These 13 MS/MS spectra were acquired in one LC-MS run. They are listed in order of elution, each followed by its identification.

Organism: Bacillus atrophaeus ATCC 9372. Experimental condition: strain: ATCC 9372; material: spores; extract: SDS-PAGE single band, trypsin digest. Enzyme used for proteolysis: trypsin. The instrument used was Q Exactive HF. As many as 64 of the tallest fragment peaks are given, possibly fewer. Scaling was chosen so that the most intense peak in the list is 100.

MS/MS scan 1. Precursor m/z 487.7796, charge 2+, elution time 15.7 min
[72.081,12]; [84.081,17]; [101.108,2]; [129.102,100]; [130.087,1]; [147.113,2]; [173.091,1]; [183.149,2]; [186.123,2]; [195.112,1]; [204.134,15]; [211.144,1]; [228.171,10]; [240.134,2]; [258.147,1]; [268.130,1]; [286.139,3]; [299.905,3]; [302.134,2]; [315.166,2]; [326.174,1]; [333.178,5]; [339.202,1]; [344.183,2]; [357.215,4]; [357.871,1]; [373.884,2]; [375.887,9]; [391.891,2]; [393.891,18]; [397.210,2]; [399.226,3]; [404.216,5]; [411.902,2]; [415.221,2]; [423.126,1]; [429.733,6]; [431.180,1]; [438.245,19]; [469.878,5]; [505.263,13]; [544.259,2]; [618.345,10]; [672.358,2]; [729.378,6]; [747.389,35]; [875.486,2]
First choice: KDIITAGEK
Conf.: 0.90
Precursor mass error: +0.2 ppm
Species: Bacillus atrophaeus
Order taken from the database: K1-I3, G7-E8
What each peak is: 84.08 -> Imm-K-NH3, 101.11 -> a1, 129.10 -> y1-H2O, 130.09 -> y1-NH3, 147.11 -> y1, 258.15 -> y2-H2O, 315.17 -> y3-H2O, 333.18 -> y3, 339.20 -> b3-H2O, 357.22 -> b3, 404.22 -> y4, 415.22 -> y8-NH3++, 505.26 -> y5, 618.35 -> y6

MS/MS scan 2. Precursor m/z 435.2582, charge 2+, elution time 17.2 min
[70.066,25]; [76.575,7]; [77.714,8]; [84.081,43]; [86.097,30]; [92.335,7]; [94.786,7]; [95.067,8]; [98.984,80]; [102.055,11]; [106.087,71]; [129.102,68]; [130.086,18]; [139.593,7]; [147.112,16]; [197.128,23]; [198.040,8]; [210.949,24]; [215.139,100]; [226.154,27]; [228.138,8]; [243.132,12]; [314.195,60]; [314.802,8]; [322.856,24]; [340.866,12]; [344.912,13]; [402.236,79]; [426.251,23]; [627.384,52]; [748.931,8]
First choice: ELPKPASK
Conf.: 0.90
Precursor mass error: +0.0 ppm
Species: Bacillus atrophaeus
Order taken from the database: E1-L2, P3-K4, P5-S7
What each peak is: 70.07 -> Imm-P, 84.08 -> Imm-K-NH3, 86.10 -> Imm-L/I, 102.06 -> a1, 129.10 -> y1-H2O, 130.09 -> y1-NH3, 147.11 -> y1, 215.14 -> a2, 226.15 -> int. PK, 243.13 -> b2, 314.20 -> y6++, 402.24 -> y4, 426.25 -> prec-H2O++, 627.38 -> y6

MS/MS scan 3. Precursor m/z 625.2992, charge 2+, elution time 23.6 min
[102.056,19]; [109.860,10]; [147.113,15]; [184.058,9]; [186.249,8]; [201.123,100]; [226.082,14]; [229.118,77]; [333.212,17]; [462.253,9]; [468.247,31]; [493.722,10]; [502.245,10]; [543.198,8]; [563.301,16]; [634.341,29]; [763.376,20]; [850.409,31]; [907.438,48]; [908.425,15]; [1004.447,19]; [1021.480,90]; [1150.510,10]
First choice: VENGSEATESVK
Conf.: 0.99
Precursor mass error: +0.4 ppm
Species: Bacillus atrophaeus
Order taken from the database: S10-V11
What each peak is: 102.06 -> Imm-E, 147.11 -> y1, 201.12 -> a2, 229.12 -> b2, 333.21 -> y3, 462.25 -> y4, 502.25 -> y10-H2O++, 563.30 -> y5, 634.34 -> y6, 763.38 -> y7, 850.41 -> y8, 907.44 -> y9, 1004.45 -> y10-NH3, 1021.48 -> y10, 1150.51 -> y11

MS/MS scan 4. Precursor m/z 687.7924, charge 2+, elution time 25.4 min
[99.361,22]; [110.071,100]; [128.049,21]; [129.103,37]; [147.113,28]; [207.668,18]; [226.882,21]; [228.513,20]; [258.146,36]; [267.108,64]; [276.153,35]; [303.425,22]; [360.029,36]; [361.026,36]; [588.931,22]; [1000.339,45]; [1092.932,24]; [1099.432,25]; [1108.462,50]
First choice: HENC(+57.02)VC(+57.02)EAVEK
Conf.: 0.90
Precursor mass error: -0.1 ppm
Species: Bacillus atrophaeus
Order taken from the database: H1-E2, N3-V9
What each peak is: 110.07 -> Imm-H, 129.10 -> y1-H2O, 147.11 -> y1, 258.15 -> y2-H2O, 267.11 -> b2, 276.15 -> y2, 1099.43 -> b9, 1108.46 -> y9

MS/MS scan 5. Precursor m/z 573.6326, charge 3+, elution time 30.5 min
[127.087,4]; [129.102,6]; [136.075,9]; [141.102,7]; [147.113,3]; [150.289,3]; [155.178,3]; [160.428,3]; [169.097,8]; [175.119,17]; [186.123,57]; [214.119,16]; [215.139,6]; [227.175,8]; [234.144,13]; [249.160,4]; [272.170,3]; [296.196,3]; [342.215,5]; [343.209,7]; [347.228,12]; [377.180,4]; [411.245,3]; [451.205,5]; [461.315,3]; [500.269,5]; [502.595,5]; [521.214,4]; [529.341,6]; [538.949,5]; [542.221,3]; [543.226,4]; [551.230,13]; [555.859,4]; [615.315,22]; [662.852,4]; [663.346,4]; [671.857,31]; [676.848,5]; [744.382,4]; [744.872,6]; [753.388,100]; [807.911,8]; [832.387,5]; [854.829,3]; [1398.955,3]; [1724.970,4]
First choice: NVYLTEKERNEAPR
Conf.: 0.99
Precursor mass error: +0.7 ppm
Species: Bacillus atrophaeus
Order taken from the database: N1-V2, T5-E6, K7-E11
What each peak is: 136.08 -> Imm-Y, 141.10 -> int. AP-CO, 169.10 -> int. AP, 175.12 -> y1, 186.12 -> a2, 214.12 -> b2, 215.14 -> int. LT, 272.17 -> y2, 343.21 -> y3, 377.18 -> b3, 500.27 -> y8++, 502.60 -> y12+++, 615.32 -> y10++, 662.85 -> y11-H2O++, 663.35 -> y11-NH3++, 671.86 -> y11++, 744.38 -> y12-H2O++, 744.87 -> y12-NH3++, 753.39 -> y12++

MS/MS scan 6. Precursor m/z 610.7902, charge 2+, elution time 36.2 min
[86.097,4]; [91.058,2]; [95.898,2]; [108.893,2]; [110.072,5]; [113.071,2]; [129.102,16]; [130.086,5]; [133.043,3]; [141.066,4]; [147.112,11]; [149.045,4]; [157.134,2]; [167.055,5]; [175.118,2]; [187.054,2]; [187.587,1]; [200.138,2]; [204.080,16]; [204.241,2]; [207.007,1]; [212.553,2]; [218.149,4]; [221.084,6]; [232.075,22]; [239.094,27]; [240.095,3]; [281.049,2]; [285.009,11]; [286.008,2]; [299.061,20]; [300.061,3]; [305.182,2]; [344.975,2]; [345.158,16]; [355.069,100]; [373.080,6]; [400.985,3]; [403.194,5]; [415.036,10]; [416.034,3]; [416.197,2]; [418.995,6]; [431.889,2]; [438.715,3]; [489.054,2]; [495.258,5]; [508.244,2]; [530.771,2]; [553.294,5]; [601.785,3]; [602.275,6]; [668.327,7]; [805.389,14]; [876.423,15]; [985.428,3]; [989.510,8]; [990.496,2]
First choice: C(+57.02)ALAHDTFSAK
Conf.: 0.99
Precursor mass error: +0.2 ppm
Species: Bacillus atrophaeus
Order taken from the database: T7-F8
What each peak is: 86.10 -> Imm-L/I, 110.07 -> Imm-H, 129.10 -> y1-H2O, 130.09 -> y1-NH3, 133.04 -> a1, 147.11 -> y1, 200.14 -> y2-H2O, 204.08 -> a2, 218.15 -> y2, 232.08 -> b2, 305.18 -> y3, 345.16 -> b3, 403.19 -> y7++, 416.20 -> b4, 438.72 -> y8++, 495.26 -> y9++, 530.77 -> y10++, 553.29 -> y5, 601.79 -> prec-H2O++, 602.28 -> prec-NH3++, 668.33 -> y6, 805.39 -> y7, 876.42 -> y8, 985.43 -> b9-H2O, 989.51 -> y9

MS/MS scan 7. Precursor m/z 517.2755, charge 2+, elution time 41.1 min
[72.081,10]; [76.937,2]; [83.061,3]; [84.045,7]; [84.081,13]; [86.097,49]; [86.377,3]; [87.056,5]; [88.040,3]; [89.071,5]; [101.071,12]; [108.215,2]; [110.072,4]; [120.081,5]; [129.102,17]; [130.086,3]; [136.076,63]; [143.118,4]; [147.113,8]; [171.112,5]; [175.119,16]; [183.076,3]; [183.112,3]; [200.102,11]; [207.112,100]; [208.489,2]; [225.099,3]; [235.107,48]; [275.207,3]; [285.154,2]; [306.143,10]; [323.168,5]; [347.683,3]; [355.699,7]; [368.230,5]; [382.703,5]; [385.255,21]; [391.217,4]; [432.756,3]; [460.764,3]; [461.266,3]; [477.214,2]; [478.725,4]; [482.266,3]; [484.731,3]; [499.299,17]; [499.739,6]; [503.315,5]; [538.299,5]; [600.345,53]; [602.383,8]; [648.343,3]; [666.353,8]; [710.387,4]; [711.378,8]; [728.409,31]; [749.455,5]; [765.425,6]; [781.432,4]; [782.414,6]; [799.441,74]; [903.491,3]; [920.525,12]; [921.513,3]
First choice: AYAQTNPLR
Conf.: 0.99
Precursor mass error: +1.2 ppm
Species: Bacillus atrophaeus
Order taken from the database: A1-Y2, P7-L8
What each peak is: 84.05 -> Imm-Q-NH3, 86.10 -> Imm-L/I, 87.06 -> Imm-N, 101.07 -> Imm-Q, 136.08 -> Imm-Y, 175.12 -> y1, 200.10 -> int. AQ, 207.11 -> a2, 235.11 -> b2, 306.14 -> b3, 355.70 -> y6-H2O++, 368.23 -> y3-NH3, 385.26 -> y3, 391.22 -> y7-H2O++, 499.30 -> y4, 600.35 -> y5, 710.39 -> y6-H2O, 711.38 -> y6-NH3, 728.41 -> y6, 781.43 -> y7-H2O, 782.41 -> y7-NH3, 799.44 -> y7

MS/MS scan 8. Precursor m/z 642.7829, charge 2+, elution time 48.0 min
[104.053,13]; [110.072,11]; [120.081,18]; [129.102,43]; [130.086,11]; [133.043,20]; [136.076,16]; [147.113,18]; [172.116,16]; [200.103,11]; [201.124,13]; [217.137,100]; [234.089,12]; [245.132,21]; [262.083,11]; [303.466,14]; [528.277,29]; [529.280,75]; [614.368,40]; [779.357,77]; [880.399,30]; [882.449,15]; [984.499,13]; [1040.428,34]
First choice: MIC(+57.02)TPENEYK
Conf.: 0.90
Precursor mass error: -1.1 ppm
Species: Bacillus atrophaeus
Order taken from the database: M1-I2, P5-Y9
What each peak is: 104.05 -> Imm-M, 129.10 -> y1-H2O, 130.09 -> y1-NH3, 133.04 -> Imm-C(cam), 136.08 -> Imm-Y, 147.11 -> y1, 217.14 -> a2, 234.09 -> int. C(+57.02)T-CO, 245.13 -> b2, 262.08 -> int. C(+57.02)T, 779.36 -> y6, 880.40 -> y7, 1040.43 -> y8

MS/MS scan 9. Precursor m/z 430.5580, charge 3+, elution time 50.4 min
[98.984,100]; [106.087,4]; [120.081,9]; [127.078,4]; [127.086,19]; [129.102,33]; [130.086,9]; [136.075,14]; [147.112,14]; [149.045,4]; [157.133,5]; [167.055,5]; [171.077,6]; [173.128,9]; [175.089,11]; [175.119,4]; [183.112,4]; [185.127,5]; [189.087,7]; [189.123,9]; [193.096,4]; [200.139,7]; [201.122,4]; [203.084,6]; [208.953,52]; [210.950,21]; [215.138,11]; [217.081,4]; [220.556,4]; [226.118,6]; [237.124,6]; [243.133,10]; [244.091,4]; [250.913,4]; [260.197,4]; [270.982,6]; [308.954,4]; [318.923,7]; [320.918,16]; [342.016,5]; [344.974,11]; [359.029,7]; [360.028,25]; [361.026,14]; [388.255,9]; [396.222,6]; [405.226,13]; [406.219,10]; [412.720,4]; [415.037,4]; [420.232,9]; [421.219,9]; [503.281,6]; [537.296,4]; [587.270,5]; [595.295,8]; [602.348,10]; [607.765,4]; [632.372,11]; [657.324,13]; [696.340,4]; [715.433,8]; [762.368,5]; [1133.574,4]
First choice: TDDDKLVDGAIK
Conf.: 0.90
Precursor mass error: +0.9 ppm
Species: Bacillus atrophaeus
Order taken from the database: T1-D2, D3-K5, G9-A10
What each peak is: 129.10 -> y1-H2O, 130.09 -> y1-NH3, 147.11 -> y1, 189.09 -> a2, 217.08 -> b2, 260.20 -> y2, 388.26 -> y4, 503.28 -> y5, 537.30 -> y10++, 602.35 -> y6, 715.43 -> y7

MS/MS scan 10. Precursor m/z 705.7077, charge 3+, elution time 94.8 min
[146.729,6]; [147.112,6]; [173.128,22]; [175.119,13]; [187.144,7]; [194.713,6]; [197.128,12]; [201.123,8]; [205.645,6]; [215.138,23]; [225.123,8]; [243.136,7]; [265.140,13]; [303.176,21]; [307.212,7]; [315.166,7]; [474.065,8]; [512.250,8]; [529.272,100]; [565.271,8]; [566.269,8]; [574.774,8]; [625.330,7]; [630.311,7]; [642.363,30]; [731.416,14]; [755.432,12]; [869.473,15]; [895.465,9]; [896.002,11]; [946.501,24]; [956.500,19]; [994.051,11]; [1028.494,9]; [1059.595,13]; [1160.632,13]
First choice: ELGTAM(+15.99)KGIEISNLLPEQR
Conf.: 0.90
Precursor mass error: -1.4 ppm
Species: Bacillus atrophaeus
Order taken from the database: E1-L2, G3-I11, P16-E17
What each peak is: 173.13 -> int. IS-CO, 175.12 -> y1, 201.12 -> int. IS, 215.14 -> a2, 225.12 -> b2-H2O, 243.14 -> b2, 265.14 -> y4++, 303.18 -> y2, 315.17 -> int. ISN, 512.25 -> y4-NH3, 529.27 -> y4, 625.33 -> y5-NH3, 642.36 -> y5, 755.43 -> y6, 869.47 -> y7, 956.50 -> y8, 1028.49 -> b10-H2O

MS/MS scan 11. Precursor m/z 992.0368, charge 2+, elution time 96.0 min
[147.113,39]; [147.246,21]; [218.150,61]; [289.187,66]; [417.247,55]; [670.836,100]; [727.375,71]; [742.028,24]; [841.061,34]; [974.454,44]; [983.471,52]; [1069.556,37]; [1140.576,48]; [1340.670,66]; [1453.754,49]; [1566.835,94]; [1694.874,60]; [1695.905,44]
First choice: GSGLIC(+57.02)RPEVAAELIQAAK
Conf.: 0.90
Precursor mass error: -1.4 ppm
Species: Bacillus atrophaeus
Order taken from the database: G1-V10, A12-E13
What each peak is: 147.11 -> y1, 218.15 -> y2, 289.19 -> y3, 417.25 -> y4, 670.84 -> b13++, 727.38 -> b14++, 1069.56 -> b10, 1140.58 -> b11, 1340.67 -> b13, 1453.75 -> b14, 1566.84 -> b15, 1694.87 -> b16

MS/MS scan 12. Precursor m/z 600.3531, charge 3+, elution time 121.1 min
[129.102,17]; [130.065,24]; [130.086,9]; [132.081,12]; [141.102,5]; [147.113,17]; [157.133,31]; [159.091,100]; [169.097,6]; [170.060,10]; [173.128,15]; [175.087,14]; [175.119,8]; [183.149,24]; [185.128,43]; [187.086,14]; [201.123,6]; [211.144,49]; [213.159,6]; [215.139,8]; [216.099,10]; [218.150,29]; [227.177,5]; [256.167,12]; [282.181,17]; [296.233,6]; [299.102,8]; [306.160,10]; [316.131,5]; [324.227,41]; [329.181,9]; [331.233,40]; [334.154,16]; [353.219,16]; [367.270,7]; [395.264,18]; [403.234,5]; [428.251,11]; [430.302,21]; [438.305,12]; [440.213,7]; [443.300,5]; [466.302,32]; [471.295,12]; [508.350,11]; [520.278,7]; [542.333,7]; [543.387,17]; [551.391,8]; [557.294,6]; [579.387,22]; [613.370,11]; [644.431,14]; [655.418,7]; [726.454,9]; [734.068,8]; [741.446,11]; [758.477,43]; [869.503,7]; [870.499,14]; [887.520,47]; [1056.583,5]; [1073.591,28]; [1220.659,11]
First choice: LAAPLIFWENTLVIAK
Conf.: 0.99
Precursor mass error: -1.0 ppm
Species: Bacillus atrophaeus
Order taken from the database: L1-A2
What each peak is: 129.10 -> y1-H2O, 130.09 -> y1-NH3, 141.10 -> int. AP-CO, 147.11 -> y1, 157.13 -> a2, 159.09 -> Imm-W, 169.10 -> int. AP, 183.15 -> int. PL-CO, 185.13 -> b2, 201.12 -> y2-NH3, 211.14 -> int. PL, 213.16 -> int. LV, 215.14 -> int. TL, 216.10 -> int. NT, 218.15 -> y2, 227.18 -> int. LI, 256.17 -> b3, 282.18 -> int. APL, 306.16 -> int. FW-CO, 316.13 -> int. WE, 324.23 -> int. PLI, 329.18 -> int. NTL, 331.23 -> y3, 334.15 -> int. FW, 353.22 -> b4, 395.26 -> int. APLI, 428.25 -> int. NTLV, 430.30 -> y4, 438.31 -> a5, 466.30 -> b5, 471.30 -> int. PLIF, 543.39 -> y5, 551.39 -> a6, 579.39 -> b6, 644.43 -> y6, 726.45 -> b7, 741.45 -> y7-NH3, 758.48 -> y7, 869.50 -> y8-H2O, 870.50 -> y8-NH3, 887.52 -> y8, 1073.59 -> y9, 1220.66 -> y10

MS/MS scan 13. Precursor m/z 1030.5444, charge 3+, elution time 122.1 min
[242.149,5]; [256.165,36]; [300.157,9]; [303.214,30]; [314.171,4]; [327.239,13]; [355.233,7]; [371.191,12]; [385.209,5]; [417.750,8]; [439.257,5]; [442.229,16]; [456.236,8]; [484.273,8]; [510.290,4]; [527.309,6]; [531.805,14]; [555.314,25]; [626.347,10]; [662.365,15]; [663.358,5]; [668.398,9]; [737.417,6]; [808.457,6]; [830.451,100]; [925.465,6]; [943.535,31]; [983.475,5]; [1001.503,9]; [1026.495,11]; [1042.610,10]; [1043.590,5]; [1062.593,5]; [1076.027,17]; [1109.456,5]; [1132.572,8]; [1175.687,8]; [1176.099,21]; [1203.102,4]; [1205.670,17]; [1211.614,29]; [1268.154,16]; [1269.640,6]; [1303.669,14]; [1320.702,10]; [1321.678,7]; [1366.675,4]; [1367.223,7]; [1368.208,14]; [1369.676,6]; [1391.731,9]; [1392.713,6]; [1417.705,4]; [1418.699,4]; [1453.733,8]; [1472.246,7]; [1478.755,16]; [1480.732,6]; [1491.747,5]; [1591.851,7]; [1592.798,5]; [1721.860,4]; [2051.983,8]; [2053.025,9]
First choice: IAAVEAIASLVSDEELSADYVIPAPFDKR
Conf.: 0.99
Precursor mass error: +4.7 ppm
Species: Bacillus atrophaeus
Order taken from the database: I1-A3, S12-D13, P23-A24, P25-D27, K28-R29
What each peak is: 242.15 -> int. AAV, 256.17 -> b3, 300.16 -> int. AVE, 303.21 -> y2, 314.17 -> int. EAI, 327.24 -> a4, 355.23 -> b4, 371.19 -> int. AAVE, 385.21 -> int. EAIA, 484.27 -> b5, 555.31 -> b6, 662.37 -> y5, 668.40 -> b7, 808.46 -> b9-H2O, 830.45 -> y7, 925.47 -> y16++, 943.54 -> y8, 1026.50 -> y18++, 1042.61 -> y9, 1076.03 -> y19++, 1132.57 -> y20++, 1176.10 -> y21++, 1203.10 -> y22-NH3++, 1205.67 -> y10, 1211.61 -> y22++, 1268.15 -> y23++, 1303.67 -> y24++, 1320.70 -> y11, 1368.21 -> y25++, 1391.73 -> y12, 1417.71 -> y26++, 1478.76 -> y13, 1480.73 -> b15-H2O, 1591.85 -> y14, 2051.98 -> y18